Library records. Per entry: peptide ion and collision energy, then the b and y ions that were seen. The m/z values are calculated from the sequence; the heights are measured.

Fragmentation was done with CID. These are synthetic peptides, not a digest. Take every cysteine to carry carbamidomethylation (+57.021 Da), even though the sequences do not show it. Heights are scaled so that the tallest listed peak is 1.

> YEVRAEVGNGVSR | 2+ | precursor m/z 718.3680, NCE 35
572.315 1.000 (y11^2+)
688.374 0.134 (y7)
888.453 0.130 (y9)
748.362 0.074 (b6)
589.305 0.067 (y6)
817.416 0.044 (y8)
548.283 0.034 (b4)
1174.585 0.028 (b11)
293.113 0.026 (b2)
847.431 0.026 (b7)
1075.517 0.025 (b10)
1261.617 0.023 (b12)
1018.495 0.017 (b9)
522.781 0.014 (y10^2+)
418.241 0.013 (y4)
532.284 0.012 (y5)
538.262 0.011 (b10^2+)
904.452 0.011 (b8)
619.320 0.010 (b5)
636.836 0.008 (y12^2+)
392.182 0.006 (b3)
262.151 0.005 (y2)
361.219 0.003 (y3)
344.690 0.002 (y7^2+)
631.312 0.002 (b12^2+)
587.796 0.002 (b11^2+)
409.212 0.001 (y8^2+)
509.751 0.001 (b9^2+)
1044.554 0.001 (y10)
424.219 0.001 (b7^2+)
1143.623 0.001 (y11)
295.156 0.001 (y6^2+)
1272.666 0.001 (y12)

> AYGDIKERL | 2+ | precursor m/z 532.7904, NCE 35
415.740 1.000 (y7^2+)
497.272 0.673 (y8^2+)
830.473 0.664 (y7)
658.425 0.454 (y5)
545.341 0.441 (y4)
467.243 0.431 (b8^2+)
407.156 0.272 (b4)
329.716 0.265 (y5^2+)
417.246 0.262 (y3)
235.108 0.202 (b2)
520.240 0.116 (b5)
288.203 0.114 (y2)
773.452 0.095 (y6)
387.229 0.069 (y6^2+)
777.378 0.064 (b7)
292.129 0.057 (b3)
648.335 0.025 (b6)
389.193 0.023 (b7^2+)
933.479 0.016 (b8)
273.174 0.014 (y4^2+)
993.536 0.010 (y8)

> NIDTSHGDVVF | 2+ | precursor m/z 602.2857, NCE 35
519.746 1.000 (b10^2+)
939.417 0.583 (b9)
1038.485 0.567 (b10)
470.212 0.195 (b9^2+)
976.437 0.170 (y9)
265.155 0.167 (y2)
840.348 0.059 (b8)
536.271 0.056 (y5)
545.264 0.043 (y10^2+)
444.209 0.039 (b4)
488.722 0.038 (y9^2+)
479.250 0.035 (y4)
228.134 0.033 (b2)
861.410 0.032 (y8)
531.241 0.028 (b5)
343.161 0.025 (b3)
431.209 0.018 (y8^2+)
364.223 0.017 (y3)
668.300 0.016 (b6)
725.321 0.015 (b7)
760.362 0.013 (y7)
363.164 0.007 (b7^2+)
673.330 0.007 (y6)
337.169 0.006 (y6^2+)